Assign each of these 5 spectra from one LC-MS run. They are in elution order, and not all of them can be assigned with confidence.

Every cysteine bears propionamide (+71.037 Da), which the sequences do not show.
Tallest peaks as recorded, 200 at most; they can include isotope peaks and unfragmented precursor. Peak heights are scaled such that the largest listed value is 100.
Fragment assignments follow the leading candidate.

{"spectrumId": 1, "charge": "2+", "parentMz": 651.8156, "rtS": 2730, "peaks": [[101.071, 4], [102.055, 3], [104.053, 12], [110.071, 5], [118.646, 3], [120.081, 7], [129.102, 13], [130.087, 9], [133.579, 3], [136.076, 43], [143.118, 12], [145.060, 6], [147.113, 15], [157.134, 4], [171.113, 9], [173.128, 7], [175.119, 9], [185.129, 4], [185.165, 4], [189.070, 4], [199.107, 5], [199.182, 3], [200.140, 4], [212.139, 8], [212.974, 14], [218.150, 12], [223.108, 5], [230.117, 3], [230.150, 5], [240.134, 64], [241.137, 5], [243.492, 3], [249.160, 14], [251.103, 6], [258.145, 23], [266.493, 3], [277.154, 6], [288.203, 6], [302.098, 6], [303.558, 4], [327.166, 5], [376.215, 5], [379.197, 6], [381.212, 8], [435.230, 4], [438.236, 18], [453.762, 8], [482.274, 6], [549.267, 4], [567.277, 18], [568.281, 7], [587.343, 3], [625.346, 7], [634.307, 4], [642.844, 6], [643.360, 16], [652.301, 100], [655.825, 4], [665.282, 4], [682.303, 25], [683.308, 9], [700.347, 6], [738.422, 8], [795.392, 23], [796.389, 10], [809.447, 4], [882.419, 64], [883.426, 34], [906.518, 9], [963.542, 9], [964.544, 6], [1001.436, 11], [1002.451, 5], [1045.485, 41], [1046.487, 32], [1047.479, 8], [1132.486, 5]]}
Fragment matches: {"102.055": "E immonium", "129.102": "y1-H2O", "130.087": "y1-NH3", "136.076": "Y immonium", "145.060": "b2", "147.113": "y1", "200.140": "y2-H2O", "218.150": "y2", "223.108": "int(YS-CO)", "230.150": "a3", "240.134": "b3-H2O", "241.137": "b3-H2O isotope", "249.160": "int(IY-CO)", "251.103": "int(YS)", "258.145": "b3", "277.154": "int(IY)", "302.098": "int(N(+0.98)EG)", "381.212": "y3", "438.236": "y4", "549.267": "y5-H2O", "567.277": "y5", "568.281": "y5 isotope", "665.282": "y6-NH3", "682.303": "y6", "683.308": "y6 isotope", "795.392": "y7", "796.389": "y7 isotope", "882.419": "y8", "883.426": "y8 isotope", "1045.485": "y9", "1046.487": "y9 isotope"}
Potential peptides:
1) GSIYSLN(+0.98)EGYAK	firm, 99%
Observed mass: 1301.617 Da

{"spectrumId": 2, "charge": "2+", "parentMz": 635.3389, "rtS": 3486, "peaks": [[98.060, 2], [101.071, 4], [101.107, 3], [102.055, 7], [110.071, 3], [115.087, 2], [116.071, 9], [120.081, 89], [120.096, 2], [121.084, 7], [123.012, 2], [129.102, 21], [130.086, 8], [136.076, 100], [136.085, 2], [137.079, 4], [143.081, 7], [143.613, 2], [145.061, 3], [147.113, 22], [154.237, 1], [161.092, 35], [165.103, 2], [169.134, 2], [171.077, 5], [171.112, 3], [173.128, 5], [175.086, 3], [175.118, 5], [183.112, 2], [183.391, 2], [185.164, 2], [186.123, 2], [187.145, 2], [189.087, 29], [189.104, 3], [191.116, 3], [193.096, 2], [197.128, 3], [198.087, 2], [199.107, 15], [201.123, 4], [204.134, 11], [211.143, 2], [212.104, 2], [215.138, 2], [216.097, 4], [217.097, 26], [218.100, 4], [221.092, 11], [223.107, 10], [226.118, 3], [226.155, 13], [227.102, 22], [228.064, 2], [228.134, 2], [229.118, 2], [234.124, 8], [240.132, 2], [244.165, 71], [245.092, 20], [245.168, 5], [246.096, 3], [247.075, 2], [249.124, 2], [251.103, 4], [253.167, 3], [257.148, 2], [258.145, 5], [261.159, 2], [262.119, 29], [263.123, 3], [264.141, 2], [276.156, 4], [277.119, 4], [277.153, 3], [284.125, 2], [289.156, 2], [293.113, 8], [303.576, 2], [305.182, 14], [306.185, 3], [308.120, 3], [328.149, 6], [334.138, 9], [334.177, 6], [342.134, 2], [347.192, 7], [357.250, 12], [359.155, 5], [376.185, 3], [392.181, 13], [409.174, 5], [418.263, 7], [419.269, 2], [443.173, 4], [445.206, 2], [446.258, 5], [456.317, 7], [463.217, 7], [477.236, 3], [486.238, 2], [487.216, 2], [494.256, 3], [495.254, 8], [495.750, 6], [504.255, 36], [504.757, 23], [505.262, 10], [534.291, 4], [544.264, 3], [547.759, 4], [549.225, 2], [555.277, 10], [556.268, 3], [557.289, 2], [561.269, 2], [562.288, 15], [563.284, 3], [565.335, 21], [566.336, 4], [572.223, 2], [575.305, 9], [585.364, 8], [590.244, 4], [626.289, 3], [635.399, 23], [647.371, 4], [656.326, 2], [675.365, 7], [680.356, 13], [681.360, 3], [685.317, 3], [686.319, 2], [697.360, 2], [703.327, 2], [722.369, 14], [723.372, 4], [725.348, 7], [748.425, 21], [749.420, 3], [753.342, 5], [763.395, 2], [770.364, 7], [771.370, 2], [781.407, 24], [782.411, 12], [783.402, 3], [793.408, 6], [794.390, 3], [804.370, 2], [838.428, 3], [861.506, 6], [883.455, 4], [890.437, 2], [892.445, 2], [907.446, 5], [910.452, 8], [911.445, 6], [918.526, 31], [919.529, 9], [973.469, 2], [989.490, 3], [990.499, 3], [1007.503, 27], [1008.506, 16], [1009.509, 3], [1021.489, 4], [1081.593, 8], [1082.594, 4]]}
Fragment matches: {"101.107": "K immonium", "102.055": "E immonium", "129.102": "y1-H2O", "130.086": "y1-NH3", "136.076": "Y immonium", "137.079": "Y immonium isotope", "147.113": "y1", "161.092": "a2", "171.077": "b2-H2O", "189.087": "b2", "226.155": "y2-H2O", "244.165": "y2", "245.168": "y2 isotope", "334.138": "b3-H2O", "334.177": "int(YGL)", "357.250": "y3", "392.181": "int(YEV)", "409.174": "b4", "456.317": "y4", "463.217": "int(GLYE)", "505.262": "int(LYEV)", "585.364": "y5", "685.317": "b6", "686.319": "b6 isotope", "748.425": "y6", "861.506": "y7", "918.526": "y8", "919.529": "y8 isotope", "1081.593": "y9", "1082.594": "y9 isotope"}
Potential peptides:
1) TSYGLYEVIPK	firm, 99%
Observed mass: 1268.663 Da

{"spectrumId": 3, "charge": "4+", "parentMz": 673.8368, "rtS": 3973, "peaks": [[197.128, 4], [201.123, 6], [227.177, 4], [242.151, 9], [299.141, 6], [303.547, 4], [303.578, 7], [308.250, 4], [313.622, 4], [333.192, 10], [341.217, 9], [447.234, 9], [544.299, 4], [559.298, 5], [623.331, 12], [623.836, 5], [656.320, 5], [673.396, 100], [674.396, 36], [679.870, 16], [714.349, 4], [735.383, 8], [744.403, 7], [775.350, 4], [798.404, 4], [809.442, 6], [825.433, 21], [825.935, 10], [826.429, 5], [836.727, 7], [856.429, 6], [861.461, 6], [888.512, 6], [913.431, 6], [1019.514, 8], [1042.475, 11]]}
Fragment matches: {"341.217": "int(LQV)", "559.298": "y9²⁺", "623.331": "y10²⁺", "623.836": "y10²⁺ isotope", "679.870": "y11²⁺", "714.349": "b6", "735.383": "y12-NH3²⁺", "825.433": "y13²⁺", "825.935": "y13²⁺ isotope", "826.429": "y13²⁺ 2nd isotope", "913.431": "b8", "1042.475": "b9"}
Potential peptides:
1) ALDREEQAEYQLQVTLETENRR isolated at M+1	good, 90%
Observed mass: 2691.318 Da (M+1 peak)

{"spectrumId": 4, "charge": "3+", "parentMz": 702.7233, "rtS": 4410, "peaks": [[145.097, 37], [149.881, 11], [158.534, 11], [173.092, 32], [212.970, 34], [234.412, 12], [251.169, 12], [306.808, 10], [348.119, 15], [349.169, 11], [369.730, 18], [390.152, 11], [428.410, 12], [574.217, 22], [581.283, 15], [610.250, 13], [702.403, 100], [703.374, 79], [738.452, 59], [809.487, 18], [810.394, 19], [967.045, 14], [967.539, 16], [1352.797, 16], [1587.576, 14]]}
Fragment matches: {"145.097": "a2", "173.092": "b2", "369.730": "y7²⁺", "738.452": "y7", "809.487": "y8", "967.045": "y18²⁺", "967.539": "y18²⁺ isotope", "1352.797": "y13"}
Potential peptides:
1) TASGIWHPFVTVAPLGNPLK isolated at M+1	tentative, 60%
2) another sequence or form	tentative, 40%
Observed mass: 2105.148 Da (M+1 peak)

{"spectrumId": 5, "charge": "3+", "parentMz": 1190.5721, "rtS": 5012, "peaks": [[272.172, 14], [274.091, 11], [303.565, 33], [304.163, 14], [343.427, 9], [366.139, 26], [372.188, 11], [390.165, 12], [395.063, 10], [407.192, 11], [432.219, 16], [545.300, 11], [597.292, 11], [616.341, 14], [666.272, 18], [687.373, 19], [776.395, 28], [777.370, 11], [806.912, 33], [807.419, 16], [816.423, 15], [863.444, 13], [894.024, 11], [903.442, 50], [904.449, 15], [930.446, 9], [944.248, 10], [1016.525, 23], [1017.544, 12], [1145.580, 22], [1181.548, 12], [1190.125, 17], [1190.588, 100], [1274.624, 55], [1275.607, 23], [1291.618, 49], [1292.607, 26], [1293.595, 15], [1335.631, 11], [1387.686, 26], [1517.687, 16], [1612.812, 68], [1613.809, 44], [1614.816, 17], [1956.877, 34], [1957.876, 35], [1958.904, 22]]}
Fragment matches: {"304.163": "y2", "390.165": "int(PEY)", "432.219": "y3", "545.300": "y4", "616.341": "y5", "666.272": "int(PEYFE)", "687.373": "y6", "776.395": "b7", "806.912": "y14²⁺", "807.419": "y14²⁺ isotope", "816.423": "y7", "903.442": "y8", "904.449": "y8 isotope", "1016.525": "y9", "1145.580": "y10", "1274.624": "y11", "1291.618": "b11", "1387.686": "y12", "1517.687": "b13", "1612.812": "y14", "1613.809": "y14 isotope", "1614.816": "y14 2nd isotope", "1956.877": "b16", "1957.876": "b16 isotope"}
Potential peptides:
1) DIAEPHIPCLMPEYFEPQIEEISEAALQER isolated at M+1	firm, 99%
Observed mass: 3568.694 Da (M+1 peak)

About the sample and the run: The sample under study is from Bos taurus. The sample: strain: German Holstein; material: kidney cortex and medulla; medium: total mixed ration, 15% crude protein. The digesting enzyme was trypsin. The instrument in this experiment was Q Exactive HF.